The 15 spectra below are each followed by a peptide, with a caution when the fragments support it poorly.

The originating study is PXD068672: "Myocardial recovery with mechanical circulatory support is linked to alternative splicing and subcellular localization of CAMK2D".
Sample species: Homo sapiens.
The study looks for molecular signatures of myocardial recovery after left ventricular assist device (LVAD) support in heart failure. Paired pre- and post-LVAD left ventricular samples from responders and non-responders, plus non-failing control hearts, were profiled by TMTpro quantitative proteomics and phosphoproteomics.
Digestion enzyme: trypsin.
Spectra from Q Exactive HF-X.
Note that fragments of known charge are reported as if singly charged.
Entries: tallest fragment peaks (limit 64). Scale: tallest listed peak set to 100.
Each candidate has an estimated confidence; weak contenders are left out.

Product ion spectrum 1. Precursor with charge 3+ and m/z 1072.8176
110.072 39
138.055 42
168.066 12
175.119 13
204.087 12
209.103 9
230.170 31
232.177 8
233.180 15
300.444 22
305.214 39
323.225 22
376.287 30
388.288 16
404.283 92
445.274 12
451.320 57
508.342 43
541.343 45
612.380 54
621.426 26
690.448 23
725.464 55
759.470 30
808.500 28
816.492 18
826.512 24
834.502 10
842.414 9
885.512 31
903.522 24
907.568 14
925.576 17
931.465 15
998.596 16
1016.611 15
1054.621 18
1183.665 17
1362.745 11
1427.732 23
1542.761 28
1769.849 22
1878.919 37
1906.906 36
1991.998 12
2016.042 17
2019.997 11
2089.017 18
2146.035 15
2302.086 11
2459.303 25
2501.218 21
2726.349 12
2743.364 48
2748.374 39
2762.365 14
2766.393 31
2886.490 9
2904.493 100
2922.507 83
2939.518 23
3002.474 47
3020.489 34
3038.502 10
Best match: [TMTpro]-VHALTVEEEDDSAS[Phospho]HLS[Phospho]GSS[Phospho]LGK[TMTpro]
Posterior probability: 45%
Could also be: [TMTpro]-VHALTVEEEDDS[Phospho]ASHLS[Phospho]GSS[Phospho]LGK[TMTpro] (prob. 40%)
Species: Homo sapiens
Precursor neutral mass: 3215.431 Da
Marked peaks (best match): 404.28 is b1 | 451.32 is y1 | 725.46 is b4 | 612.38 is b3 | 541.34 is b2 | 508.34 is y2 | 305.21 is whole tag | 110.07 is H immonium | 1906.91 is b15-H3PO4 | 376.29 is a1 | 1542.76 is b11 | 808.50 is b5-H2O | 621.43 is y3 | 826.51 is b5 | 1427.73 is b10 | 690.45 is y4-H3PO4 | 1769.85 is b14-H3PO4 | 1054.62 is b7 | 925.58 is b6 | 1183.67 is b8 | 907.57 is b6-H2O | 2020.00 is b16-H3PO4 | 834.50 is y6-H3PO4 | 209.10 is internal HA

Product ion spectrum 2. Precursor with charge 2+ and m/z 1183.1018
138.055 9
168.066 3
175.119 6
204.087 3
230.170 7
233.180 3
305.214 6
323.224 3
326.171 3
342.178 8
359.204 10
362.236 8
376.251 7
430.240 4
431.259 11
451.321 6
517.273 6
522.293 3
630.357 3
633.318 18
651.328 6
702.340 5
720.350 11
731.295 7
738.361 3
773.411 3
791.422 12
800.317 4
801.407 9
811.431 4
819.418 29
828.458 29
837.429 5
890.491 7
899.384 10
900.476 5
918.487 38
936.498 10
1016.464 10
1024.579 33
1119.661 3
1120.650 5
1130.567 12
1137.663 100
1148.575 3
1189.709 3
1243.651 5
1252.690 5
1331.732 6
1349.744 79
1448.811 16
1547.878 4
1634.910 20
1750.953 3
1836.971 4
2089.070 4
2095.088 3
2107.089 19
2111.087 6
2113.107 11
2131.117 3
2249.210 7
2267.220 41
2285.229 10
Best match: [TMTpro]-GS[Phospho]SDSVVPDLPVPTISAPSR
Posterior probability: 95%
Bond coverage: 15 of 19
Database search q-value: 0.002
Species: Homo sapiens
Precursor neutral mass: 2364.189 Da
Order taken from the database: S3-D4, P11-V12, P13-T14, P18-S19
Marked peaks: 1137.66 is y11 | 1349.74 is y13 | 918.49 is b7-H3PO4 | 1024.58 is y10 | 828.46 is y8 | 819.42 is b6-H3PO4 | 1634.91 is y16 | 633.32 is b4-H3PO4 | 1448.81 is y14 | 1130.57 is b9-H3PO4 | 720.35 is b5-H3PO4 | 431.26 is b2-H3PO4 | 359.20 is y3 | 1016.46 is b7 | 899.38 is b6-H2O | 362.24 is b1 | 342.18 is y3-NH3 | 731.30 is b4 | 175.12 is y1 | 305.21 is whole tag | 517.27 is y5 | 1331.73 is y13-H2O | 1243.65 is b10-H3PO4 | 1252.69 is y12 | 430.24 is y4 | 1836.97 is y18 | 1547.88 is y15 | 800.32 is b5-H2O | 811.43 is y8-NH3 | 522.29 is internal PDLPV | 1750.95 is b15-H3PO4 | 630.36 is y6 | 326.17 is internal PDL | 1119.66 is y11-H2O

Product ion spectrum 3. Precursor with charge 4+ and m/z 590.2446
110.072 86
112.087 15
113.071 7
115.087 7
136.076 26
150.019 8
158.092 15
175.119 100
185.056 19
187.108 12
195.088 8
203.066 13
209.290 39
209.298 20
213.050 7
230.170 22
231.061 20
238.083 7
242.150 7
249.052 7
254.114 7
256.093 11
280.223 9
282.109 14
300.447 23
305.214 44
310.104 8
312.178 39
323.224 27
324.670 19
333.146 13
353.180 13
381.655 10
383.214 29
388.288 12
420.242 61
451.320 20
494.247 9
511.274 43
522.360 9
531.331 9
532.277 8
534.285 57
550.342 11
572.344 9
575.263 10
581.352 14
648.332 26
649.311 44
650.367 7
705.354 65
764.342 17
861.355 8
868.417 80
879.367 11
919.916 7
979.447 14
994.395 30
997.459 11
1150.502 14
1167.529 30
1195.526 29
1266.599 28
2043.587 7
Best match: [TMTpro]-DNDDDDVS[Phospho]TEYGHQAHR
Posterior probability: 65%
Could also be: [TMTpro]-DNDDDDVST[Phospho]EYGHQAHR (prob. 30%)
Species: Homo sapiens
Precursor neutral mass: 2356.949 Da
Marked peaks (best match): 175.12 is y1 | 110.07 is H immonium | 868.42 is y7 | 705.35 is y6 | 420.24 is b1 | 534.29 is b2 | 305.21 is whole tag | 649.31 is b3 | 511.27 is y4 | 312.18 is y2 | 1167.53 is y10-H3PO4 | 994.40 is b6 | 383.21 is y3 | 1266.60 is y11-H3PO4 | 648.33 is y5 | 136.08 is Y immonium | 231.06 is internal DD | 324.67 is y5++ | 764.34 is b4 | 158.09 is y1-NH3 | 112.09 is R-NH3 immonium | 979.45 is y8-H2O | 353.18 is y6++ | 203.07 is internal DD-CO | 997.46 is y8 | 879.37 is b5 | 494.25 is y4-NH3 | 861.36 is b5-H2O | 195.09 is internal GH

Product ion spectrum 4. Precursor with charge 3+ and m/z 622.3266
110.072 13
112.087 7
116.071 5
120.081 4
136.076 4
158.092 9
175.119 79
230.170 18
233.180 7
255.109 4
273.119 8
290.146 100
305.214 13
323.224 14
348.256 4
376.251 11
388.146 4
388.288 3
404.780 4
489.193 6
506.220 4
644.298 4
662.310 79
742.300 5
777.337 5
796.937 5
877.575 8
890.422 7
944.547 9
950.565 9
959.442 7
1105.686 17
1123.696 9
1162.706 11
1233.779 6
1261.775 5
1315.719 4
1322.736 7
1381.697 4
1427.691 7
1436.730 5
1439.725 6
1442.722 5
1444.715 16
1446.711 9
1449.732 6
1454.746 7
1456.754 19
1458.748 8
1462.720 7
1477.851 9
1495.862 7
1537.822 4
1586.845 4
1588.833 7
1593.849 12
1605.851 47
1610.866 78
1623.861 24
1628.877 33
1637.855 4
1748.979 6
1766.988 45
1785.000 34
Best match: [TMTpro]-AK[TMTpro]SLDGVT[Phospho]N[Deamidated]DR
Posterior probability: 90%
Bond coverage: 5 of 10
Species: Homo sapiens
Precursor neutral mass: 1863.958 Da
Order taken from the database: S3-D5, G6-N9
Marked peaks: 290.15 is y2 | 175.12 is y1 | 1105.69 is b5-H2O | 305.21 is whole tag | 376.25 is b1 | 1162.71 is b6-H2O | 1123.70 is b5 | 158.09 is y1-NH3 | 1477.85 is b9-H3PO4 | 877.58 is b3-H2O | 273.12 is y2-NH3 | 112.09 is R-NH3 immonium | 959.44 is y9-H3PO4 | 796.94 is b10-H3PO4++ | 1261.78 is b7-H2O | 348.26 is a1 | 404.78 is b2++ | 644.30 is y6-H3PO4 | 388.15 is y3-NH3

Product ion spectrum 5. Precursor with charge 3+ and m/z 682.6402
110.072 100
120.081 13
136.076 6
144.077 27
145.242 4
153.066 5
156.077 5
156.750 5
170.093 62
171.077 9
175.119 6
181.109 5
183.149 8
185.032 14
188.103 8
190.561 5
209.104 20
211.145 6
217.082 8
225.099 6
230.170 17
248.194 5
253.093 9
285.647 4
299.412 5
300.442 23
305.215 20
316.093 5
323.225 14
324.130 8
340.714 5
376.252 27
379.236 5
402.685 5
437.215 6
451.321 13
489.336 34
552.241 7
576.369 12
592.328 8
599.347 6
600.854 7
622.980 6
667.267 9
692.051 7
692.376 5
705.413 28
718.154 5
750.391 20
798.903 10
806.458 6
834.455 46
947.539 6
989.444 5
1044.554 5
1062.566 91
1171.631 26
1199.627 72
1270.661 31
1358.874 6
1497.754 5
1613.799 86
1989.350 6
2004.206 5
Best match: [TMTpro]-AISEELDHALNDM[Oxidation]T[Phospho]S
Posterior probability: 90%
Could also be: [TMTpro]-AISEELDHALNDM[Oxidation]TS[Phospho] (prob. 10%)
Bond coverage: 10 of 14
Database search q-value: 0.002
Precursor neutral mass: 2044.899 Da
Order taken from the database: N11-S15
Marked peaks (best match): 110.07 is H immonium | 1062.57 is b7 | 1199.63 is b8 | 834.46 is b5 | 489.34 is b2 | 1270.66 is b9 | 705.41 is b4 | 376.25 is b1 | 1171.63 is a8 | 209.10 is internal HA | 305.22 is whole tag | 576.37 is b3 | 253.09 is internal DH | 217.08 is internal SE | 324.13 is internal DHA | 437.22 is internal LDHA | 225.10 is internal DH-CO | 947.54 is b6 | 806.46 is a5 | 692.38 is b10++ | 1044.55 is b7-H2O | 181.11 is internal HA-CO

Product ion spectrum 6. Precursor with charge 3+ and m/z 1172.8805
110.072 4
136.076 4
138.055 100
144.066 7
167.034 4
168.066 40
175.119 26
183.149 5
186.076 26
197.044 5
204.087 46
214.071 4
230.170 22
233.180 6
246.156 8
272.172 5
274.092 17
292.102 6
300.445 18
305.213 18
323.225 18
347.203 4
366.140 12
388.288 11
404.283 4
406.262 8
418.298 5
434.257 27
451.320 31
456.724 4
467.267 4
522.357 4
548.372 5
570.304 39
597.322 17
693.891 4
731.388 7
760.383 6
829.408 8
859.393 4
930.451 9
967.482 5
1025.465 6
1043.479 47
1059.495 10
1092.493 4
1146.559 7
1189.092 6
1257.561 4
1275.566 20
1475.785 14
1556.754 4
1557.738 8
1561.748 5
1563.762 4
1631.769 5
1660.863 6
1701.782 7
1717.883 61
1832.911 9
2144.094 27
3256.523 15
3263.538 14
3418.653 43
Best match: [TMTpro]-EYYS[Phospho]TESEPLTN[Deamidated]GGQK[TMTpro]PSSSDTFFR
Posterior probability: 90%
Bond coverage: 13 of 24
Species: Homo sapiens
Precursor neutral mass: 3515.620 Da
Order taken from the database: S4-E8, P9-L10, G14-Q15, P17-S18, S19-D21, T22-F24
Marked peaks: 1717.88 is y13 | 1043.48 is y9 | 570.30 is y4 | 2144.09 is y17 | 434.26 is b1 | 175.12 is y1 | 1275.57 is b8-H3PO4 | 305.21 is whole tag | 597.32 is b2 | 1475.79 is y10 | 1059.50 is b6-H3PO4 | 1832.91 is y14 | 930.45 is b5-H3PO4 | 829.41 is b4-H3PO4 | 406.26 is a1 | 1701.78 is b12-H3PO4 | 1025.47 is y9-H2O | 1660.86 is y12 | 760.38 is b3 | 967.48 is y15++ | 136.08 is Y immonium | 859.39 is y7

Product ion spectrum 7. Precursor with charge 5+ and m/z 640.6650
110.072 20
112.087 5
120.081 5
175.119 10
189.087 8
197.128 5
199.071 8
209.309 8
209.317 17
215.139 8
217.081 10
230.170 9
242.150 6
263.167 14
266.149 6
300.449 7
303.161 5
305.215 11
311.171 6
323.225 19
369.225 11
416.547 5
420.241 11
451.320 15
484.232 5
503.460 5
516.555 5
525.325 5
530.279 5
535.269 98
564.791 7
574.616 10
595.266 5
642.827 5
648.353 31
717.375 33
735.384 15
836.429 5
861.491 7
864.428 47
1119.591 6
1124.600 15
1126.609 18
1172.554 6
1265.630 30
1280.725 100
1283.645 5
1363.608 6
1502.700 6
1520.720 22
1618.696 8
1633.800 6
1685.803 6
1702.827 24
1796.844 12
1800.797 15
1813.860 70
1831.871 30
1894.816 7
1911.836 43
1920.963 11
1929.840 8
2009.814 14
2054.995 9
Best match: [TMTpro]-DDISEIQS[Phospho]LAS[Phospho]DHS[Phospho]GRS[Phospho]HDRPPR
Posterior probability: 80%
Precursor neutral mass: 3198.289 Da
Marked peaks: 535.27 is b2 | 864.43 is b5 | 717.38 is b4-H2O | 648.35 is b3 | 110.07 is H immonium | 735.38 is b4 | 263.17 is y4++ | 369.23 is y3 | 305.22 is whole tag | 420.24 is b1 | 175.12 is y1 | 1363.61 is y11-H3PO4 | 836.43 is a5 | 530.28 is y9-H3PO4++ | 525.33 is y4 | 112.09 is R-NH3 immonium

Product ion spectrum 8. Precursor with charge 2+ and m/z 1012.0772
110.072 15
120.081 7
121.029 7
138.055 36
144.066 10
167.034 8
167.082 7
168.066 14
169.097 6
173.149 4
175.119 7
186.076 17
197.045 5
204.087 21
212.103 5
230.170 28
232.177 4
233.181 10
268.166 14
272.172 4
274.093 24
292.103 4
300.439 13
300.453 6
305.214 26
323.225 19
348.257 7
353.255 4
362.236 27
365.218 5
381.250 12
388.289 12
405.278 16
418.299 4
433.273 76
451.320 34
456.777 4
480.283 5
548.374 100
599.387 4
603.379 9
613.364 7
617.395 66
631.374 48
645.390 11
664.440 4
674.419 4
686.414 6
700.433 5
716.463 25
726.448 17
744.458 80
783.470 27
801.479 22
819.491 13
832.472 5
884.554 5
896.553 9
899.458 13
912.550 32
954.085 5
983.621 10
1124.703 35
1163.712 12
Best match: [TMTpro]-GAPTLPAVIPSS[Phospho]PK[TMTpro]
Posterior probability: 95%
Bond coverage: 8 of 13
Species: Homo sapiens
Precursor neutral mass: 2022.140 Da
Order taken from the database: P3-T4, P6-A7, V8-I9, P10-S12
Marked peaks: 548.37 is y2 | 744.46 is b5 | 433.27 is b2 | 617.40 is y3-H3PO4 | 631.37 is b4 | 1124.70 is b9 | 451.32 is y1 | 912.55 is b7 | 362.24 is b1 | 305.21 is whole tag | 716.46 is a5 | 801.48 is y5-H3PO4 | 726.45 is b5-H2O | 405.28 is a2 | 268.17 is internal PAV | 899.46 is y5 | 381.25 is internal LPAV | 603.38 is a4 | 613.36 is b4-H2O | 169.10 is internal AP | 480.28 is internal PTLPA | 884.55 is a7

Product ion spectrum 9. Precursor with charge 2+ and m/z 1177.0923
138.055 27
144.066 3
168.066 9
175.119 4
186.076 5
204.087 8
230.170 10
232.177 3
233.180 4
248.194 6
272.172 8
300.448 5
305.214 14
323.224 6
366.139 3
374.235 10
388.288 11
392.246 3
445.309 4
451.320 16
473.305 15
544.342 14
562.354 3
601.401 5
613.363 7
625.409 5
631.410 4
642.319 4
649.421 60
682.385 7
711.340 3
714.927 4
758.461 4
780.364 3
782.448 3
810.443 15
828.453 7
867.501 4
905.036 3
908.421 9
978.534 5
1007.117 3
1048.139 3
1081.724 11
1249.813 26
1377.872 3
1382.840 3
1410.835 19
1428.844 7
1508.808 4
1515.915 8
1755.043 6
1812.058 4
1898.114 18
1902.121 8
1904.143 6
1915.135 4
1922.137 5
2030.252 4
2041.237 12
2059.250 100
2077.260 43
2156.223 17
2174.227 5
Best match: [TMTpro]-S[Phospho]VAS[Phospho]S[Phospho]QPAK[TMTpro]PTK[TMTpro]
Posterior probability: 95%
Bond coverage: 6 of 11
Species: Homo sapiens
Precursor neutral mass: 2352.170 Da
Order taken from the database: S1-A3, P7-A8, P10-T11
Marked peaks: 649.42 is y3 | 1249.81 is y6 | 451.32 is y1 | 473.31 is b2-H3PO4 | 544.34 is b3-H3PO4 | 305.21 is whole tag | 1081.72 is y4 | 625.41 is y6++ | 601.40 is internal PAK[TMTpro] | 631.41 is y3-H2O | 642.32 is b3 | 1377.87 is y7 | 711.34 is b4-H3PO4

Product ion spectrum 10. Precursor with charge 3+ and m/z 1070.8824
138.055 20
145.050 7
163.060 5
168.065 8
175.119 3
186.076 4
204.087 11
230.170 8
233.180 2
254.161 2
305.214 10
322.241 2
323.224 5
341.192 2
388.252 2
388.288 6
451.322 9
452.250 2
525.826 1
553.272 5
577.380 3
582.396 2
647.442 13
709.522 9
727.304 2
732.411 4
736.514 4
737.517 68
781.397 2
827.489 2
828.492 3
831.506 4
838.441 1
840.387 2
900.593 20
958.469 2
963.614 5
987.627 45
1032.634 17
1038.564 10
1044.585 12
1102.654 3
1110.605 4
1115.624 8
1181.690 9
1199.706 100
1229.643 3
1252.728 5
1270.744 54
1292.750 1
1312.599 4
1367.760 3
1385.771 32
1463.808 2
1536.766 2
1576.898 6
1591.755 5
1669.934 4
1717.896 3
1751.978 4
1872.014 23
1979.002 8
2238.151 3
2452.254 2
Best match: [+304.2071]-K[+304.2071]PES[+79.9663]PYGNLC[+45.9877]DAPDSPRPVK[+304.2071] isolated at M+2
Posterior probability: 90%
Species: Homo sapiens
Precursor neutral mass: 3209.625 Da (M+2 peak)
Marked peaks: 1199.71 is y8 | 737.52 is b1 | 1270.74 is y9 | 987.63 is y6 | 1385.77 is y10 | 900.59 is y5 | 1032.63 is b4-H3PO4 | 647.44 is y3 | 305.21 is whole tag | 451.32 is y1 | 1181.69 is y8-H2O | 709.52 is a1 | 1576.90 is b9-H3PO4 | 963.61 is b3 | 1252.73 is y9-H2O | 553.27 is internal PDSPR | 732.41 is b8-H3PO4++ | 1102.65 is y7 | 1367.76 is y10-H2O | 1463.81 is b8-H3PO4 | 781.40 is b8++ | 254.16 is internal PR | 341.19 is internal SPR | 1292.75 is b6-H3PO4

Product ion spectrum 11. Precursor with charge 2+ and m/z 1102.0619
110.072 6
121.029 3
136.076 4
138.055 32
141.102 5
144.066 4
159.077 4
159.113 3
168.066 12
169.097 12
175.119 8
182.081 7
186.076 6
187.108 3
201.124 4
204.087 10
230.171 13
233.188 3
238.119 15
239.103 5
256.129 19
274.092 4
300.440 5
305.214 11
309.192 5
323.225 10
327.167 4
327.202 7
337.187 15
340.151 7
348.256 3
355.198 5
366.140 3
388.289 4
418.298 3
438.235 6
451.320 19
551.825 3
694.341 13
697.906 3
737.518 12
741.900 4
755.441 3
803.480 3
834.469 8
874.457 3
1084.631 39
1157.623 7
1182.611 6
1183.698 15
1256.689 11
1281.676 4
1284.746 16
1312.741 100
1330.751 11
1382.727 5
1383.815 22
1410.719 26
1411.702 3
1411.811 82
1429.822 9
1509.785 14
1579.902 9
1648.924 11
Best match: [TMTpro]-K[TMTpro]YS[Phospho]DVEVPASVTGY
Posterior probability: 95%
Bond coverage: 8 of 13
Species: Homo sapiens
Precursor neutral mass: 2202.109 Da
Order taken from the database: Y2-D4, P8-V11
Marked peaks: 1312.74 is b6-H3PO4 | 1411.81 is b7-H3PO4 | 1084.63 is b4-H3PO4 | 1410.72 is b6 | 256.13 is internal PAS | 1183.70 is b5-H3PO4 | 238.12 is internal PAS-H2O | 1509.79 is b7 | 694.34 is y7 | 737.52 is b1 | 169.10 is internal PA | 305.21 is whole tag | 1579.90 is b9-H3PO4 | 182.08 is y1 | 340.15 is y3 | 1182.61 is b4 | 355.20 is internal VPAS | 141.10 is internal PA-CO | 1382.73 is a6 | 239.10 is y2 | 159.08 is internal AS | 201.12 is internal VT | 136.08 is Y immonium | 1281.68 is b5 | 187.11 is internal SV | 159.11 is internal SV-CO

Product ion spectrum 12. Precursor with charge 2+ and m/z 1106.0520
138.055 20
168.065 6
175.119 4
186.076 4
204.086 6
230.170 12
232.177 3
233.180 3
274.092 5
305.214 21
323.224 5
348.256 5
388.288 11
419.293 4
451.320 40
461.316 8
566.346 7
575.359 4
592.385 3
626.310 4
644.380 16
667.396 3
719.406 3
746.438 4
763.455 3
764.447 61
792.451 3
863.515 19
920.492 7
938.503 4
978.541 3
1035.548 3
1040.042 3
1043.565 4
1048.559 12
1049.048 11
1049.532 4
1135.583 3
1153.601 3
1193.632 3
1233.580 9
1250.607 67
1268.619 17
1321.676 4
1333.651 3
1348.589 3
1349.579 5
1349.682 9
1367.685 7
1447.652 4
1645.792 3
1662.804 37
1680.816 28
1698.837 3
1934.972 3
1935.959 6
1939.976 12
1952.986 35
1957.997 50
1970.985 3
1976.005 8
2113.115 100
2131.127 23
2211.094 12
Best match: [TMTpro]-RNSFES[Phospho]QDVPTN[Deamidated]K[TMTpro]
Posterior probability: 80%
Precursor neutral mass: 2210.089 Da
Marked peaks: 1250.61 is b8-H3PO4 | 764.45 is y4 | 451.32 is y1 | 1662.80 is b12-H3PO4 | 305.21 is whole tag | 863.52 is y5 | 644.38 is b3-H2O | 2211.09 is prec | 1349.68 is b9-H3PO4 | 461.32 is b1 | 566.35 is y2 | 920.49 is b5-H2O | 575.36 is b2 | 938.50 is b5 | 746.44 is y4-H2O | 1447.65 is b9 | 667.40 is y3 | 978.54 is y6 | 1348.59 is b8 | 1135.58 is b7-H3PO4

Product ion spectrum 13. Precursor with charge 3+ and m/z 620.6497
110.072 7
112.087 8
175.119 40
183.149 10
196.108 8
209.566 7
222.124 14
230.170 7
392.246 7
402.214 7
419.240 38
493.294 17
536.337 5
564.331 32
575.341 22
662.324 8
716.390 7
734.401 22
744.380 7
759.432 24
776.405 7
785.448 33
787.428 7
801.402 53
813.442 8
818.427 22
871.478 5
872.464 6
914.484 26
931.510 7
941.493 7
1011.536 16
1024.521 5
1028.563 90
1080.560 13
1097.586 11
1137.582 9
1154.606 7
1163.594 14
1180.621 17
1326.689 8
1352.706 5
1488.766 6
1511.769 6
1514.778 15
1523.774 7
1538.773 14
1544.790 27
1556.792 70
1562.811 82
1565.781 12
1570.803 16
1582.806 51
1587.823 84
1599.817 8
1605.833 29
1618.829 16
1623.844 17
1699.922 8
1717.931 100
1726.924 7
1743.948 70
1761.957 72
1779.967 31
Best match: [TMTpro]-STATS[Phospho]PLGGERPFR
Posterior probability: 90%
Could also be: [TMTpro]-STAT[Phospho]SPLGGERPFR (prob. 10%)
Bond coverage: 9 of 13
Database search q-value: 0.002
Species: Homo sapiens
Precursor neutral mass: 1858.927 Da
Order taken from the database: T4-S5, G8-E10, P12-F13
Marked peaks (best match): 1028.56 is y9 | 801.40 is y7-NH3 | 175.12 is y1 | 419.24 is y3 | 564.33 is b3 | 914.48 is y8-NH3 | 734.40 is b5-H3PO4 | 575.34 is y4 | 818.43 is y7 | 493.29 is b2 | 1011.54 is y9-NH3 | 1097.59 is y10-H3PO4 | 112.09 is R-NH3 immonium | 392.25 is b1 | 402.21 is y3-NH3 | 931.51 is y8 | 744.38 is y6-NH3 | 536.34 is a3

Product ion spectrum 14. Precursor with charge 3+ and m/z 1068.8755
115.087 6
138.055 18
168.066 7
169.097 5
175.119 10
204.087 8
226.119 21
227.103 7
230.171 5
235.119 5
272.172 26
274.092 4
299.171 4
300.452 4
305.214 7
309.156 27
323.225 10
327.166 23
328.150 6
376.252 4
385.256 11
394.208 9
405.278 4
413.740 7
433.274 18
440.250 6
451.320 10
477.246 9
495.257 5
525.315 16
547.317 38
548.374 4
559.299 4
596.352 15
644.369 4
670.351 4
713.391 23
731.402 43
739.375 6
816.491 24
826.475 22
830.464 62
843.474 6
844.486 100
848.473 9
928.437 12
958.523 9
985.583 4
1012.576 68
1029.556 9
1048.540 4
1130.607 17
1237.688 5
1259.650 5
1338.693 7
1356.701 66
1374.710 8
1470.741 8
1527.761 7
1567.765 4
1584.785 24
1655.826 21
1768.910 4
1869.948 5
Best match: [TMTpro]-QNPSLPAPQTLAGGNPETAQPHAGT[Phospho]LPR
Posterior probability: 99%
Bond coverage: 11 of 27
Species: Homo sapiens
Precursor neutral mass: 3203.605 Da
Order taken from the database: P6-A7, P8-Q9, T10-Q20, P21-T25
Marked peaks: 844.49 is b5 | 1012.58 is b7 | 1356.70 is y13-H3PO4 | 830.46 is y8-H3PO4 | 731.40 is b4 | 547.32 is b2 | 309.16 is internal PQT-H2O | 272.17 is y2 | 816.49 is a5 | 1584.79 is y16-H3PO4 | 713.39 is b4-H2O | 327.17 is internal PQT | 826.48 is b5-H2O | 226.12 is internal PQ | 1655.83 is y17-H3PO4 | 433.27 is b1 | 1130.61 is y11-H3PO4 | 525.32 is y5-H3PO4 | 596.35 is y6-H3PO4 | 928.44 is y8 | 385.26 is y3 | 175.12 is y1 | 394.21 is internal PAPQ | 1029.56 is y10-H3PO4 | 958.52 is y9-H3PO4 | 1470.74 is y14-H3PO4 | 305.21 is whole tag | 1527.76 is y15-H3PO4 | 227.10 is internal PE | 440.25 is internal PQTL | 328.15 is internal PET | 1237.69 is b9 | 495.26 is internal PAPQT | 1259.65 is y12-H3PO4 | 169.10 is internal PA | 235.12 is internal PH | 1869.95 is y19-H3PO4 | 1768.91 is y18-H3PO4 | 299.17 is internal LAGG | 644.37 is b3 | 405.28 is a1

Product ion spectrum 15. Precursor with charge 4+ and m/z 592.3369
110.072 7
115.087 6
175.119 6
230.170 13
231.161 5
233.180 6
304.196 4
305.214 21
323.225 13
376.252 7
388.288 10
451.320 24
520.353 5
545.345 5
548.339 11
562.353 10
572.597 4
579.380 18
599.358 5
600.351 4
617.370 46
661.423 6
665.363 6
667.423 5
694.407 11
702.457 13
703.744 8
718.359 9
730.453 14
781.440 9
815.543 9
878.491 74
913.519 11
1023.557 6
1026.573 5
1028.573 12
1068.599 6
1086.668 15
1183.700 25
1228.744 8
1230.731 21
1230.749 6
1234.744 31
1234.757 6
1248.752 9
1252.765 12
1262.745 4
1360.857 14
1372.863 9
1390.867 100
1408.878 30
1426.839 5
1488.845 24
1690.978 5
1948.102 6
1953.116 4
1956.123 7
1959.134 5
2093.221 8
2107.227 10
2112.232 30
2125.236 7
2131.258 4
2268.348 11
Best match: [TMTpro]-RSSIIK[TMTpro]DPS[Phospho]N[Deamidated]QK[TMTpro]
Posterior probability: 65%
Precursor neutral mass: 2365.318 Da
Marked peaks: 1390.87 is b7-H2O | 617.37 is b3-H2O | 1408.88 is b7 | 451.32 is y1 | 305.21 is whole tag | 579.38 is y2 | 730.45 is b4-H2O | 694.41 is y3 | 562.35 is y2-NH3 | 661.42 is internal IK[TMTpro]D | 520.35 is a2 | 231.16 is b1++